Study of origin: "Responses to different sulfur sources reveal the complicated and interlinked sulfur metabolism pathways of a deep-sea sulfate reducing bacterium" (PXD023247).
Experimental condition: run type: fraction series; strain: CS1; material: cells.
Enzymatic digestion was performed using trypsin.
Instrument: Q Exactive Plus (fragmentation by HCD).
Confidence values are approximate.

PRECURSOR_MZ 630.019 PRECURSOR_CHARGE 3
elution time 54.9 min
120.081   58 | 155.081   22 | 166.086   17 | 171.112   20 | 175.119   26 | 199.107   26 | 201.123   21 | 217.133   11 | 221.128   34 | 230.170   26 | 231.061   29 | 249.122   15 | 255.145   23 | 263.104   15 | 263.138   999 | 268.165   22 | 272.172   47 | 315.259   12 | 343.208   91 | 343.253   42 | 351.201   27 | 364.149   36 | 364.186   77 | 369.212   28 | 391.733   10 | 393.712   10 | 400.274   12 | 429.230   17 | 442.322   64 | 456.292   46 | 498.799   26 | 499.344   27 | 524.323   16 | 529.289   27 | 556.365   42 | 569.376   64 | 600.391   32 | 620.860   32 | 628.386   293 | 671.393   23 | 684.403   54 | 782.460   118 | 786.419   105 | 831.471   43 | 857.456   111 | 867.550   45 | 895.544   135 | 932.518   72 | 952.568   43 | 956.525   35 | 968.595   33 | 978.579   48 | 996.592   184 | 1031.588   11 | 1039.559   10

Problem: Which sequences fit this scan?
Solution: (+229.16)-GLGVDDAVTFDLLAPR
Estimated probability: 98%

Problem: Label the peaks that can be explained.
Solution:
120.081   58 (immonium F) | 155.081   22 (?) | 166.086   17 (?) | 171.112   20 (?) | 175.119   26 (y1) | 199.107   26 (?) | 201.123   21 (?) | 217.133   11 (?) | 221.128   34 (?) | 230.170   26 (cleaved tag) | 231.061   29 (?) | 249.122   15 (?) | 255.145   23 (y2-NH3) | 263.104   15 (?) | 263.138   999 (?) | 268.165   22 (?) | 272.172   47 (y2) | 315.259   12 (?) | 343.208   91 (y3) | 343.253   42 (?) | 351.201   27 (?) | 364.149   36 (TFD internal) | 364.186   77 (?) | 369.212   28 (?) | 391.733   10 (?) | 393.712   10 (?) | 400.274   12 (b2) | 429.230   17 (?) | 442.322   64 (?) | 456.292   46 (y4) | 498.799   26 (?) | 499.344   27 (?) | 524.323   16 (?) | 529.289   27 (?) | 556.365   42 (b4) | 569.376   64 (y5) | 600.391   32 (?) | 620.860   32 (?) | 628.386   293 (?) | 671.393   23 (b5) | 684.403   54 (y6) | 782.460   118 (?) | 786.419   105 (b6) | 831.471   43 (y7) | 857.456   111 (b7) | 867.550   45 (?) | 895.544   135 (?) | 932.518   72 (y8) | 952.568   43 (?) | 956.525   35 (b8) | 968.595   33 (?) | 978.579   48 (?) | 996.592   184 (?) | 1031.588   11 (y9) | 1039.559   10 (b9-H2O)